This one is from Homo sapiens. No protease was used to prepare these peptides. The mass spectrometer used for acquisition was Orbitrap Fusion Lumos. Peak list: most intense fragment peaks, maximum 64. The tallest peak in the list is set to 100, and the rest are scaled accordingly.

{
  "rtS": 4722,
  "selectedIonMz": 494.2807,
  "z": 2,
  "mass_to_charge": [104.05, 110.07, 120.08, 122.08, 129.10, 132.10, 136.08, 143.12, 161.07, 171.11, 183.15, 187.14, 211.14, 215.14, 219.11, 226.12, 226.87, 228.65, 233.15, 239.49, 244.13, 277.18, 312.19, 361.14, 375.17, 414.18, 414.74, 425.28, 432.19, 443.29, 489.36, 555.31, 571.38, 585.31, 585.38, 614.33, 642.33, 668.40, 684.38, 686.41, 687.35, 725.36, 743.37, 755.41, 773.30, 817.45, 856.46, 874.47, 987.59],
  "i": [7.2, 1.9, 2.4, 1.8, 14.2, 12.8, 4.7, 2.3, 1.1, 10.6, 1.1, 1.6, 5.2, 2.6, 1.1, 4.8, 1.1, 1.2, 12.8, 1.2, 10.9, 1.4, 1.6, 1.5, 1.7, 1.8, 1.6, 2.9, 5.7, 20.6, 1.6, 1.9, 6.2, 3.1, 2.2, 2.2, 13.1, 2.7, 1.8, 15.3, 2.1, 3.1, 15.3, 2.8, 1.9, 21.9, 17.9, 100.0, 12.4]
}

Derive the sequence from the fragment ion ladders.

With a charge of 2+, the precursor at m/z 494.2807 amounts to 986.547 Da as a neutral molecule.

From a start of water plus a proton (19.018), the y ions read from the C-terminal end:
y1 132.10: +113.08 = L/I
y2 233.15: +101.05 = T
y4 443.29: +210.14 = a gap that may be L/I + P (this step gives no order)
y5 571.38: +128.09 = K
y6 686.41: +115.03 = D
y7 817.45: +131.04 = M
y8 874.47: +57.02 = G
Remaining mass between the last y ion and MH+: 113.08 = L/I

b series | from N-terminus | start H+ (1.007):
b2 171.11: +170.10 = a gap that may be A + V, or G + L/I (this step gives no order)
b? 642.33: +471.22 = a gap (residues unknown)
b? 755.41: +113.08 = L/I
b? 856.46: +101.05 = T
From the end of the b ladder to the whole peptide (MH+, less water): 113.08 = L/I

Given the precursor mass, the b ion at 642.33 and the y ion at 443.29 break bonds that are 97.06 apart: P

Record: peptide IGMDKPLTL, matched; mass 986.547 Da, calculated. The steps do not tell L from I, so the letters chosen there are not shown by the ladders.

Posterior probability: 99%
Ions assigned:
132.10	y1 +L
233.15	y2 +T
443.29	y4 +PL
571.38	y5 +K
686.41	y6 +D
817.45	y7 +M
874.47	y8 +G
171.11	b2 +IG
642.33	b6
755.41	b7 +L
856.46	b8 +T
215.14	y2-H2O
425.28	y4-H2O
277.18	y5-H2O^2
668.40	y6-H2O
143.12	a2
614.33	a6
183.15	PL-CO internal
211.14	PL internal
244.13	DK internal
312.19	PLT internal
375.17	MDK internal
432.19	GMDK internal
104.05	imm. M